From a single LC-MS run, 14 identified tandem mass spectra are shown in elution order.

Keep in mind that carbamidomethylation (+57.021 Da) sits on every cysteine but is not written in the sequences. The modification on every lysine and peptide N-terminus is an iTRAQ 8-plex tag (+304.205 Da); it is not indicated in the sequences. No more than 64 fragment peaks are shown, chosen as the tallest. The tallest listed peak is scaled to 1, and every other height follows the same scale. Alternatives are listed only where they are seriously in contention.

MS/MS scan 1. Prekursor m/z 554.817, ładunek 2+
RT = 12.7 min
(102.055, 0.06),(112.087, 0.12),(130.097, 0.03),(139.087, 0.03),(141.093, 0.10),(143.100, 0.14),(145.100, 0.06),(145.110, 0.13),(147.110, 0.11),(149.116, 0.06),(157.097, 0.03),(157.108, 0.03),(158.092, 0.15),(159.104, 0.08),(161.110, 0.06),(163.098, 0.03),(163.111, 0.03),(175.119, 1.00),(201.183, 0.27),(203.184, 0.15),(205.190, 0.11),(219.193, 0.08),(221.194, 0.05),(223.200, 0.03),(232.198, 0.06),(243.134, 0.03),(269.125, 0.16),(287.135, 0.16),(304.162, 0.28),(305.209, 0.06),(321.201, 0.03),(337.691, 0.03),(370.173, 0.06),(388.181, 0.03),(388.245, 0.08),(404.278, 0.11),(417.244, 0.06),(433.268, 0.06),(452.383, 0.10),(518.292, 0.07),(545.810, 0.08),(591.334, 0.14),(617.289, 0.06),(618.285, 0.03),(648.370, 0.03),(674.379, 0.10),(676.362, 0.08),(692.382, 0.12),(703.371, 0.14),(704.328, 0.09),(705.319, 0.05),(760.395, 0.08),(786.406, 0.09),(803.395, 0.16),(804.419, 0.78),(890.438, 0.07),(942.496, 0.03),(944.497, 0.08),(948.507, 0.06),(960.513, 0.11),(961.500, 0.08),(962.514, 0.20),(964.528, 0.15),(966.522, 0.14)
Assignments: 175.12 [y1 +R] | 304.16 [y2 +E] | 417.24 [y3 +I] | 518.29 [y4 +T] | 703.37 [y6 +GQ] | 591.33 [b3 +TGQ] | 692.38 [b4 +T] | 157.11 [y1-H2O] | 158.09 [y1-NH3] | 287.14 [y2-NH3] | 674.38 [b4-H2O] | 545.81 [parent-H2O 2+] | 102.06 [immonium E] | 112.09 [immonium R-NH3] | 305.21 [intact tag]
Peptide: TGQTIER (prob. 99%)

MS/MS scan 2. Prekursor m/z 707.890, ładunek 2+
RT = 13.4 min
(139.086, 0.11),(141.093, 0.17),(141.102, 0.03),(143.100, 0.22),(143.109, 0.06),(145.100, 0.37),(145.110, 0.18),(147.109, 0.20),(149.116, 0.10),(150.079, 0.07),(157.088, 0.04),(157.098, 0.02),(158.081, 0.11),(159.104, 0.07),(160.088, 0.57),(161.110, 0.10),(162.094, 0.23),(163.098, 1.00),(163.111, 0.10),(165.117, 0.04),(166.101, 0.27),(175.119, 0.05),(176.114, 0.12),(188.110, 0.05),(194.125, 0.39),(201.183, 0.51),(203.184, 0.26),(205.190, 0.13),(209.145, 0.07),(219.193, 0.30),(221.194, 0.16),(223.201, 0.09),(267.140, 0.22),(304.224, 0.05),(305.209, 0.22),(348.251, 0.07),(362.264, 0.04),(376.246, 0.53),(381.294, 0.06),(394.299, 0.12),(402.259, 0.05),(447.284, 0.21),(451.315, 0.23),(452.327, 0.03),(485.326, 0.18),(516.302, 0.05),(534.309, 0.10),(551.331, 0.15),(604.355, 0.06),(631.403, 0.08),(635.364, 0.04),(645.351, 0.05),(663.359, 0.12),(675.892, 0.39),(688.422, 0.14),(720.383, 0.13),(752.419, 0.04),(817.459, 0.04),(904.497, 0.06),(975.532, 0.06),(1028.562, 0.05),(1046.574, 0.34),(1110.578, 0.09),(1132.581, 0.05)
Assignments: 451.32 [y1 +K] | 752.42 [y4 +GPM(ox)] | 376.25 [b1 +A] | 447.28 [b2 +A] | 534.31 [b3 +S] | 663.36 [b4 +E] | 720.38 [b5 +G] | 631.40 [y3-CH4SO] | 688.42 [y4-CH4SO] | 904.50 [y6-CH4SO] | 975.53 [y7-CH4SO] | 516.30 [b3-H2O] | 645.35 [b4-H2O] | 348.25 [a1] | 635.36 [a4] | 675.89 [parent-CH4SO 2+] | 305.21 [intact tag]
Peptide: AASEGPM(ox)K (prob. 90%)

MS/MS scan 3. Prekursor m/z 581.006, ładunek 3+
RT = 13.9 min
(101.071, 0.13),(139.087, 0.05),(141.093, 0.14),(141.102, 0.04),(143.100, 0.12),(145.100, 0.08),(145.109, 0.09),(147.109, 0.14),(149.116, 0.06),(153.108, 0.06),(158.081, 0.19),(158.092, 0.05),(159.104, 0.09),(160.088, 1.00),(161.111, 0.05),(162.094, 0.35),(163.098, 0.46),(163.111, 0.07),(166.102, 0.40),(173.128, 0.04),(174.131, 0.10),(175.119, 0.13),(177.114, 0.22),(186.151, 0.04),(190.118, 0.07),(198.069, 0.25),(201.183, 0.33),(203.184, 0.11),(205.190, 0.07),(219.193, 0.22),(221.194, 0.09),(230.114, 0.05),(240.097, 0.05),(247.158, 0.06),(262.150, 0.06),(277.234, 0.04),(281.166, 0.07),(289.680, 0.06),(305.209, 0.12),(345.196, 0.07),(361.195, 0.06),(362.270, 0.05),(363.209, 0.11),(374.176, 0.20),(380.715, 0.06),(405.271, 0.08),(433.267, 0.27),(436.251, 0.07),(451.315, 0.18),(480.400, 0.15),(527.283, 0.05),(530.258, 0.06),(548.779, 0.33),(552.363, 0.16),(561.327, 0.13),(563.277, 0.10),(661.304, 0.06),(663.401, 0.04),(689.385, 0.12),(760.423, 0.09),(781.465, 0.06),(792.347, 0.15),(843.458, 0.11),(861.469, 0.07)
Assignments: 451.32 [y1 +K] | 552.36 [y2 +T] | 781.47 [y4 +TQ] | 433.27 [b1 +Q] | 561.33 [b2 +Q] | 689.39 [b3 +Q] | 760.42 [b4 +A] | 861.47 [b5 +T] | 663.40 [y3-NH3] | 843.46 [b5-H2O] | 405.27 [a1] | 101.07 [immonium Q] | 305.21 [intact tag]
Peptide: QQQATVTQTK (prob. 99%)

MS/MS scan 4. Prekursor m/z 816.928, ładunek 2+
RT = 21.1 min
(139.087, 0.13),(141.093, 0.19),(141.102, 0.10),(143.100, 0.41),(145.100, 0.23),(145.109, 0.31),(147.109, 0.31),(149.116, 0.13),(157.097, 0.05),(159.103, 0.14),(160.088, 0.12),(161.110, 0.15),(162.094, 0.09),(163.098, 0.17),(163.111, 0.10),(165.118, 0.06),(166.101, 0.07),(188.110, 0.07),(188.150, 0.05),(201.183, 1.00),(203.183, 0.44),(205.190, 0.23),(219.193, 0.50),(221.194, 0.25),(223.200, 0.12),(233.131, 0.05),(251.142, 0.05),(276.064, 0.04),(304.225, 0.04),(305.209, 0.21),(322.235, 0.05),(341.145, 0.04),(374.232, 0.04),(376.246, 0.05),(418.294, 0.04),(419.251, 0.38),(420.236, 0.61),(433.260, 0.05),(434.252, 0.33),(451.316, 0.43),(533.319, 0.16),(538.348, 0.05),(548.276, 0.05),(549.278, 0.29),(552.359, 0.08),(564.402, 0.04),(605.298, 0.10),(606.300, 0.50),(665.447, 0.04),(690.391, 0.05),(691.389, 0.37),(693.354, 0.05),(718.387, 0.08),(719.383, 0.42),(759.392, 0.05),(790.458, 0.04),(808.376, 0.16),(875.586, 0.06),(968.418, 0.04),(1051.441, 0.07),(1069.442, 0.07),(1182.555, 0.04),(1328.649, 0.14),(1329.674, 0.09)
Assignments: 451.32 [y1 +K] | 564.40 [y2 +I] | 665.45 [y3 +T] | 420.24 [b1 +D] | 533.32 [b2 +L] | 693.35 [b3 +C] | 808.38 [b4 +D] | 968.42 [b5 +C] | 1069.44 [b6 +T] | 1182.56 [b7 +I] | 1051.44 [b6-H2O] | 305.21 [intact tag]
Peptide: DLCDCTIK (prob. 99%)

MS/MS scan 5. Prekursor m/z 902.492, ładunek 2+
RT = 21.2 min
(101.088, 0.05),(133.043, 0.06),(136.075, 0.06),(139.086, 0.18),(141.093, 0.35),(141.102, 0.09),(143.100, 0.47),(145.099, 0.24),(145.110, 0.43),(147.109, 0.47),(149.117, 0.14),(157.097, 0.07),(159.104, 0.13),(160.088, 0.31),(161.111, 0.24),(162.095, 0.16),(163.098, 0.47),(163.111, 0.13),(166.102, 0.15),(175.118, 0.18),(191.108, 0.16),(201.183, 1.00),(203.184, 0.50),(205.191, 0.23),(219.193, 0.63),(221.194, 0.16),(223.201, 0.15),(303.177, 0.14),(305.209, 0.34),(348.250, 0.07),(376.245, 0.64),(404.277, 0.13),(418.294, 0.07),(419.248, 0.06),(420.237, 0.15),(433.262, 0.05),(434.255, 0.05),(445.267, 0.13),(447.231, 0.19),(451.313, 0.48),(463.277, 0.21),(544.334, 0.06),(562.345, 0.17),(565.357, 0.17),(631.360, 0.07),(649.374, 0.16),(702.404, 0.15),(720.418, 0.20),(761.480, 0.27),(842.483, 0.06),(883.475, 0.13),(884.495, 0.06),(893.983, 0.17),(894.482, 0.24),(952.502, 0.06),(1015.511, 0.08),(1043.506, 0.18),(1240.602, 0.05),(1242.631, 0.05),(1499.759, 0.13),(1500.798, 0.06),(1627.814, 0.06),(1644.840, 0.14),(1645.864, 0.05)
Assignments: 451.31 [y1 +K] | 565.36 [y2 +N] | 761.48 [y4 +PV] | 1242.63 [y8] | 376.25 [b1 +A] | 463.28 [b2 +S] | 562.35 [b3 +V] | 649.37 [b4 +S] | 720.42 [b5 +A] | 883.48 [b6 +Y] | 1043.51 [b7 +C] | 445.27 [b2-H2O] | 544.33 [b3-H2O] | 631.36 [b4-H2O] | 702.40 [b5-H2O] | 348.25 [a1] | 1015.51 [a7] | 893.98 [parent-NH3 2+] | 133.04 [immonium C(cam)] | 136.08 [immonium Y] | 305.21 [intact tag] | 894.48 [parent-NH3 2+ isotope]
Peptide: ASVSAYCPVNK (prob. 99%)

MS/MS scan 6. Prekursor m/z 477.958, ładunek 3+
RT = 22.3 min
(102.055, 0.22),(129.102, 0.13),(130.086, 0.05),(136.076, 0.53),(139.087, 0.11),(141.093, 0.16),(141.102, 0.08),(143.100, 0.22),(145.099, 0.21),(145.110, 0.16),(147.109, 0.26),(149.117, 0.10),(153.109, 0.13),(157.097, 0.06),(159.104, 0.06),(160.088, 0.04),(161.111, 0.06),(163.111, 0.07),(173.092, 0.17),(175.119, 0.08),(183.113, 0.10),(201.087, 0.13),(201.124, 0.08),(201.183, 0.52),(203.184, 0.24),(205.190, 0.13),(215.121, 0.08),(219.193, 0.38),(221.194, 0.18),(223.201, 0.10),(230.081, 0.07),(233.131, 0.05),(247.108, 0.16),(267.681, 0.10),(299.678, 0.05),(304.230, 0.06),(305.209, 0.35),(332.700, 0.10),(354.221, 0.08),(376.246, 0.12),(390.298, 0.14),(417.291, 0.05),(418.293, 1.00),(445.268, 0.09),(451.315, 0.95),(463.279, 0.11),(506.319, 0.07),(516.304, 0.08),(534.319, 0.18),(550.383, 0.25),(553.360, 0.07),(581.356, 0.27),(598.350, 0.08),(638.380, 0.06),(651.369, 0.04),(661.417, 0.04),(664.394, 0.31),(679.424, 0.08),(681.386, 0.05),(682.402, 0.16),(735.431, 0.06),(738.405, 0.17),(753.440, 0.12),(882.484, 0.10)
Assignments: 451.32 [y1 +K] | 550.38 [y2 +V] | 679.42 [y3 +E] | 418.29 [b1 +I] | 581.36 [b2 +Y] | 682.40 [b3 +T] | 753.44 [b4 +A] | 882.48 [b5 +E] | 661.42 [y3-H2O] | 664.39 [b3-H2O] | 735.43 [b4-H2O] | 390.30 [a1] | 553.36 [a2] | 102.06 [immonium E] | 136.08 [immonium Y] | 305.21 [intact tag]
Peptide: IYTAEVK (prob. 99%)

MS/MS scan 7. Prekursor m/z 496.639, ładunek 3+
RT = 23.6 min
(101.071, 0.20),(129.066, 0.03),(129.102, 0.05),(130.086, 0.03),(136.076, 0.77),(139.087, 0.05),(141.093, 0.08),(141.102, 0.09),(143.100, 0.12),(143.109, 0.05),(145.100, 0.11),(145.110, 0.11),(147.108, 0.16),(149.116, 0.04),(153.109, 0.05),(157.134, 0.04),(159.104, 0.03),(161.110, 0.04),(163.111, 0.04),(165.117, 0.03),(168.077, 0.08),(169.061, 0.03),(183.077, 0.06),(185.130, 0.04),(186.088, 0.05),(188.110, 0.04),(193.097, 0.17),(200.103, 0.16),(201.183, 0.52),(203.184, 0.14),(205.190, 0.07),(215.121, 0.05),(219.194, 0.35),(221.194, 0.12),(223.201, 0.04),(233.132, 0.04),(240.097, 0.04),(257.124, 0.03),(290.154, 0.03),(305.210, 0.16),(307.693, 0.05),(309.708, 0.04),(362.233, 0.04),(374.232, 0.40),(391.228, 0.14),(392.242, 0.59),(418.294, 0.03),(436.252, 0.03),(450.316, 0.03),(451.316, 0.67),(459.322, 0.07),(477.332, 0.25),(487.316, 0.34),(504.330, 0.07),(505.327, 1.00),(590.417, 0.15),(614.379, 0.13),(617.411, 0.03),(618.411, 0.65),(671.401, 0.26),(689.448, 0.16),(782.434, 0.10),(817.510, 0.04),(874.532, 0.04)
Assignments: 451.32 [y1 +K] | 614.38 [y2 +Y] | 307.69 [y2 2+] | 671.40 [y3 +G] | 392.24 [b1 +S] | 505.33 [b2 +L] | 618.41 [b3 +L] | 689.45 [b4 +A] | 817.51 [b5 +Q] | 874.53 [b6 +G] | 782.43 [y4-NH3] | 487.32 [b2-H2O] | 477.33 [a2] | 590.42 [a3] | 157.13 [LA-CO internal] | 185.13 [LA internal] | 186.09 [QG internal] | 200.10 [AQ internal] | 257.12 [AQG internal] | 101.07 [immonium Q] | 136.08 [immonium Y] | 305.21 [intact tag]
Peptide: SLLAQGYK (prob. 99%)

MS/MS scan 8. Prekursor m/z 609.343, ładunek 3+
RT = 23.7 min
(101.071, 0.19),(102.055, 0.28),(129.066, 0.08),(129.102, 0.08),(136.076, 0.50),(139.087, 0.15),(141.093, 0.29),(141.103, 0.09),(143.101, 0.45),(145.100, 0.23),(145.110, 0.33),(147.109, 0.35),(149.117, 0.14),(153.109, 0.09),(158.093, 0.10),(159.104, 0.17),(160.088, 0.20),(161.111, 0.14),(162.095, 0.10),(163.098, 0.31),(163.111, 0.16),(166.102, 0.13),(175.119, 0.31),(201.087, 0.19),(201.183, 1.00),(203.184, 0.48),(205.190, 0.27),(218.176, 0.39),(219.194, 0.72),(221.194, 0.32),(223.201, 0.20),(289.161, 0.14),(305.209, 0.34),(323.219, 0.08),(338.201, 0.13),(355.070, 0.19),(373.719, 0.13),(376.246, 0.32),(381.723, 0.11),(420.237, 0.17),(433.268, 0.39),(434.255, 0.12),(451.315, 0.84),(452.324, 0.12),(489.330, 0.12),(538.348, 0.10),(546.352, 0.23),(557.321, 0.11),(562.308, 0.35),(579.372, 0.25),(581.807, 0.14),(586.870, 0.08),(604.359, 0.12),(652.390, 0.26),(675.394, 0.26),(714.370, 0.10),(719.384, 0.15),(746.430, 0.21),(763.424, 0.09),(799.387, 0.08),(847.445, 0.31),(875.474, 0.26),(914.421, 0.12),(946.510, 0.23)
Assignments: 451.32 [y1 +K] | 579.37 [y3 +GA] | 376.25 [b1 +A] | 489.33 [b2 +L] | 604.36 [b3 +D] | 719.38 [b4 +D] | 847.45 [b5 +Q] | 101.07 [immonium Q] | 102.06 [immonium E] | 305.21 [intact tag]
Peptide: ALDDQLESAGAK (prob. 90%)

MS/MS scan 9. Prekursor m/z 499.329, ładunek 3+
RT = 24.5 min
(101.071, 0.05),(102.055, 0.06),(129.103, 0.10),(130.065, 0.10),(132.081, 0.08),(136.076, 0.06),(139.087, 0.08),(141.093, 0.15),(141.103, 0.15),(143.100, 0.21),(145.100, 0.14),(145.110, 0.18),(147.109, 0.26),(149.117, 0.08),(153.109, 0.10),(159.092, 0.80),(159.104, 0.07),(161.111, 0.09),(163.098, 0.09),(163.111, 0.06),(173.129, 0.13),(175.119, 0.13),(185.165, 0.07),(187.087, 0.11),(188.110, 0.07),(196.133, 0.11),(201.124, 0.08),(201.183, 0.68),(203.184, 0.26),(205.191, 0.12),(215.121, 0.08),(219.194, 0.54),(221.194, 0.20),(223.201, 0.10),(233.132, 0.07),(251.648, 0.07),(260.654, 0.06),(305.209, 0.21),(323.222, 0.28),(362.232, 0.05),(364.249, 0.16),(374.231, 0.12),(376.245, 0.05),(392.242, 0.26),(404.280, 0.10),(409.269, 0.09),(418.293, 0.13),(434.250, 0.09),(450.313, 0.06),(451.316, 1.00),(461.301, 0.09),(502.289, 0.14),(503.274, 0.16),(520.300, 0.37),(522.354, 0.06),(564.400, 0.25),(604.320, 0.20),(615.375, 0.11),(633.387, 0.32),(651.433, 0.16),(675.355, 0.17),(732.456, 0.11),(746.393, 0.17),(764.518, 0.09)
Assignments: 451.32 [y1 +K] | 564.40 [y2 +L] | 651.43 [y3 +S] | 764.52 [y4 +L] | 392.24 [b1 +S] | 520.30 [b2 +Q] | 633.39 [b3 +L] | 732.46 [b4 +V] | 502.29 [b2-H2O] | 503.27 [b2-NH3] | 615.38 [b3-H2O] | 364.25 [a1] | 101.07 [immonium Q] | 305.21 [intact tag]
Peptide: SQLVLSLK (prob. 90%)

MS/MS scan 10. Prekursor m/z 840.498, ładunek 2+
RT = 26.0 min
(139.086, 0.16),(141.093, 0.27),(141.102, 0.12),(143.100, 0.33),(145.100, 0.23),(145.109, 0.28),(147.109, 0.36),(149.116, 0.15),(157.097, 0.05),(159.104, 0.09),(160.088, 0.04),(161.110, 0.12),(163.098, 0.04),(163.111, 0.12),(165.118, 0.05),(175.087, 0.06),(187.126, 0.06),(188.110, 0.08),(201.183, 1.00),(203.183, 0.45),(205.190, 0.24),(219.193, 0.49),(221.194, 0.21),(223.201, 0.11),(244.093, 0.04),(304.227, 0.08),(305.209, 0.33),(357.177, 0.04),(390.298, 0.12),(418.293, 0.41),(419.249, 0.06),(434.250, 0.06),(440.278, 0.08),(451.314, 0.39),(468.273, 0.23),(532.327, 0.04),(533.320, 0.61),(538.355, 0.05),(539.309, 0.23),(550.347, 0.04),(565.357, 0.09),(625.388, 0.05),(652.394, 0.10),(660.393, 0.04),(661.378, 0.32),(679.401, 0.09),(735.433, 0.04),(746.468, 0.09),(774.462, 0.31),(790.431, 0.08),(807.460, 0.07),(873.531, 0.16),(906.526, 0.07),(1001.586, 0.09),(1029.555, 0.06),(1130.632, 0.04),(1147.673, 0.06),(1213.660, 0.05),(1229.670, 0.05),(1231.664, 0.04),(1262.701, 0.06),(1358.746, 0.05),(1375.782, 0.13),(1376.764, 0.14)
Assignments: 451.31 [y1 +K] | 565.36 [y2 +N] | 679.40 [y3 +N] | 807.46 [y4 +Q] | 906.53 [y5 +V] | 1147.67 [y7 +QL] | 1262.70 [y8 +D] | 418.29 [b1 +I] | 533.32 [b2 +D] | 661.38 [b3 +Q] | 774.46 [b4 +L] | 873.53 [b5 +V] | 1001.59 [b6 +Q] | 1229.67 [b8 +NN] | 790.43 [y4-NH3] | 1130.63 [y7-NH3] | 390.30 [a1] | 746.47 [a4] | 357.18 [DQL internal] | 305.21 [intact tag]
Peptide: IDQLVQNNK (prob. 99%)

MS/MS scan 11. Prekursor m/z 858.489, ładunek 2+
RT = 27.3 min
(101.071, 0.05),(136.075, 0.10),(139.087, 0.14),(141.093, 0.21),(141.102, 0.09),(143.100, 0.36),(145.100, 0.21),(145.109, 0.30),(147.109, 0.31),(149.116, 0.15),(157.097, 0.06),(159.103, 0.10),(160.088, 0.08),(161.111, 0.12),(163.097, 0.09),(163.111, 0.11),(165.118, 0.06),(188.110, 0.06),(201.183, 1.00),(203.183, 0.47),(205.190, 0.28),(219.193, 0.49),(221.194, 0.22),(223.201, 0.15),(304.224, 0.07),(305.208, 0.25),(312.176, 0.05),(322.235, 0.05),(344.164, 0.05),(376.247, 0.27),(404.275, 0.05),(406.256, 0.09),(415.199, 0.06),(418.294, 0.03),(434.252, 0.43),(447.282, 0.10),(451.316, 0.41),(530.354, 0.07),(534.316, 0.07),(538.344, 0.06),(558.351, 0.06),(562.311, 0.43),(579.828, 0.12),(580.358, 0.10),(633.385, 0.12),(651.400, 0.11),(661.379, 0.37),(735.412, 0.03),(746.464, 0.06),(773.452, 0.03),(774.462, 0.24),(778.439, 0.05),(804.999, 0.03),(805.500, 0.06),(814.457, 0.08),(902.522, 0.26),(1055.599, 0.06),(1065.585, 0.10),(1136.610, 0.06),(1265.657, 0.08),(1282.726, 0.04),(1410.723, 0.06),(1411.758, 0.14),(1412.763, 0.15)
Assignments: 451.32 [y1 +K] | 580.36 [y2 +E] | 651.40 [y3 +A] | 814.46 [y4 +Y] | 1055.60 [y6 +LQ] | 1282.73 [y8 +QV] | 434.25 [b1 +E] | 562.31 [b2 +Q] | 661.38 [b3 +V] | 774.46 [b4 +L] | 902.52 [b5 +Q] | 1065.59 [b6 +Y] | 1136.61 [b7 +A] | 1265.66 [b8 +E] | 406.26 [a1] | 534.32 [a2] | 633.39 [a3] | 746.46 [a4] | 101.07 [immonium Q] | 136.08 [immonium Y]
Peptide: EQVLQYAEK (prob. 99%)

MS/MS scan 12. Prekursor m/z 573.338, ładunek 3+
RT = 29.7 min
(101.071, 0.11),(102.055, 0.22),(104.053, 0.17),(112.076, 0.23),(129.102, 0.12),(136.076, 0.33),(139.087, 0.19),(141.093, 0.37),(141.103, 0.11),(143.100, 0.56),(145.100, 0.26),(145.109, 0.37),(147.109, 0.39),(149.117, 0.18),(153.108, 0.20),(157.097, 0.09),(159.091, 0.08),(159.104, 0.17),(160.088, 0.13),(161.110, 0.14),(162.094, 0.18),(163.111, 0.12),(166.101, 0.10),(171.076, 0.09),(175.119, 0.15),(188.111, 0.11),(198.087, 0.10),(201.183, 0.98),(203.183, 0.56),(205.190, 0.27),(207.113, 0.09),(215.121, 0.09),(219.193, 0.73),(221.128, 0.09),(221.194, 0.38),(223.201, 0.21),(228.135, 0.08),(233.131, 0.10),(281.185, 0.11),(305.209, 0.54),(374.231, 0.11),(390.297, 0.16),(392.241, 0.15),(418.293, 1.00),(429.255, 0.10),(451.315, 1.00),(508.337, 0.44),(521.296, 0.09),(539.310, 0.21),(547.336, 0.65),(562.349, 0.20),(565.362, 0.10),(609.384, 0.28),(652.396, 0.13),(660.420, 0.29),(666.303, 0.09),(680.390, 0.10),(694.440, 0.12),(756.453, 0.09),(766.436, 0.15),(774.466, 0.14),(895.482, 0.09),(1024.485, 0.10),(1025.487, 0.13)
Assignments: 451.32 [y1 +K] | 508.34 [y2 +G] | 609.38 [y3 +T] | 756.45 [y4 +F] | 418.29 [b1 +L] | 547.34 [b2 +E] | 660.42 [b3 +L] | 774.47 [b4 +N] | 390.30 [a1] | 102.06 [immonium E] | 305.21 [intact tag]
Peptide: LELNTSFTGK (prob. 90%)

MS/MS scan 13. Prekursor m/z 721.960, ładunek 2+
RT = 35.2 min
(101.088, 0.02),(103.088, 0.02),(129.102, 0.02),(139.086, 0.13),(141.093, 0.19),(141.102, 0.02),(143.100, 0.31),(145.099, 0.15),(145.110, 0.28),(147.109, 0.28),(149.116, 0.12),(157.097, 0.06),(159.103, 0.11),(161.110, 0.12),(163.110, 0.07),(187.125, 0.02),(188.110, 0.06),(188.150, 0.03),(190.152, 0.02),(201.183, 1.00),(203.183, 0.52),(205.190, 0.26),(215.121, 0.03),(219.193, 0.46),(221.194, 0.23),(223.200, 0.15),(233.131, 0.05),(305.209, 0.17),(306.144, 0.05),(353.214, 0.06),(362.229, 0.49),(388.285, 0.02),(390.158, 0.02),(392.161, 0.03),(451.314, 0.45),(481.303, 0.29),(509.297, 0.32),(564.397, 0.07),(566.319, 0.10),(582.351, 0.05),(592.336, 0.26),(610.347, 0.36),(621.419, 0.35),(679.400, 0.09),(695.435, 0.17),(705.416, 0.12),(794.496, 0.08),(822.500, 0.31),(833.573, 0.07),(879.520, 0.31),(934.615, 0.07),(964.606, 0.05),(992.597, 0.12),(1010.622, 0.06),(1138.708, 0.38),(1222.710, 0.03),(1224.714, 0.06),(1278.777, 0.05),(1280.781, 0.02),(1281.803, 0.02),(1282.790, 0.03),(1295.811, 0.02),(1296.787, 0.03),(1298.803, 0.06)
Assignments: 451.31 [y1 +K] | 564.40 [y2 +L] | 621.42 [y3 +G] | 833.57 [y5 +LV] | 934.62 [y6 +T] | 362.23 [b1 +G] | 509.30 [b2 +F] | 610.35 [b3 +T] | 822.50 [b5 +LV] | 879.52 [b6 +G] | 992.60 [b7 +L] | 592.34 [b3-H2O] | 705.42 [b4-H2O] | 481.30 [a2] | 582.35 [a3] | 794.50 [a5] | 964.61 [a7] | 305.21 [intact tag]
Peptide: GFTLVGLK (prob. 99%)

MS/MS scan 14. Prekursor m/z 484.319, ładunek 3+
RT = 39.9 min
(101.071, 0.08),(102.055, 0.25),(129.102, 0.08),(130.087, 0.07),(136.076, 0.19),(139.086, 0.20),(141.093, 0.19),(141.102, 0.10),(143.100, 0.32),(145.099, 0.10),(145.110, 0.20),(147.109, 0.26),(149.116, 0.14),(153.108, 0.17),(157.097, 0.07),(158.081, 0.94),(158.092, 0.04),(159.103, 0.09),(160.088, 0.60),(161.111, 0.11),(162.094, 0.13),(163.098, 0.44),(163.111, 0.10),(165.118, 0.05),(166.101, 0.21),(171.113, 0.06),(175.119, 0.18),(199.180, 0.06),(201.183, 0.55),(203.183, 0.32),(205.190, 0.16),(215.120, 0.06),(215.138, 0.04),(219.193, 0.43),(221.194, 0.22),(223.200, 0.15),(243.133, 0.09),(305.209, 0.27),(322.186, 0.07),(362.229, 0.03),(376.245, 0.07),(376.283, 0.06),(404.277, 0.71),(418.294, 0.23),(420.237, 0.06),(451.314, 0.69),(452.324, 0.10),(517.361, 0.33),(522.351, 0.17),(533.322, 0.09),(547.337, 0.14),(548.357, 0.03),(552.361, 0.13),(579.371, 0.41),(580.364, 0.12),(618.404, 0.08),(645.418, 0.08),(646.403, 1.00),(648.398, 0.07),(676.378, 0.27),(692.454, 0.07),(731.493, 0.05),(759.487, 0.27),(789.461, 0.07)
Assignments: 451.31 [y1 +K] | 522.35 [y2 +A] | 579.37 [y3 +G] | 692.45 [y4 +L] | 404.28 [b1 +V] | 517.36 [b2 +I] | 646.40 [b3 +E] | 759.49 [b4 +L] | 376.28 [a1] | 618.40 [a3] | 731.49 [a4] | 102.06 [immonium E] | 305.21 [intact tag]
Peptide: VIELLGAK (prob. 99%)

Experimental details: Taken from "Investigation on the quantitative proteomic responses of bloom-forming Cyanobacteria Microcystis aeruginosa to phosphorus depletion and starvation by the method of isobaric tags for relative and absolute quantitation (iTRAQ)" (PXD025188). The sample was taken from Microcystis aeruginosa. Cells ground in liquid nitrogen, TCA/acetone precipitation, SDT lysis, FASP trypsin digestion, 8-plex iTRAQ labelling, pooled, SCX fractionation into 15 fractions, C18 nanoLC-MS/MS (60 min) on Q Exactive, positive mode, top-10 HCD. Recorded for this sample: strain: FACHB-905; material: cells; medium: BG-11 with varied phosphorus; time: 7 days; mixed conditions: phosphorus 5.4 mg/L (2 replicates), 0.054 mg/L (3 replicates), 0 mg/L (3 replicates); fraction: SCX fraction 7. The protease used was trypsin. Setup: Q Exactive HF, HCD.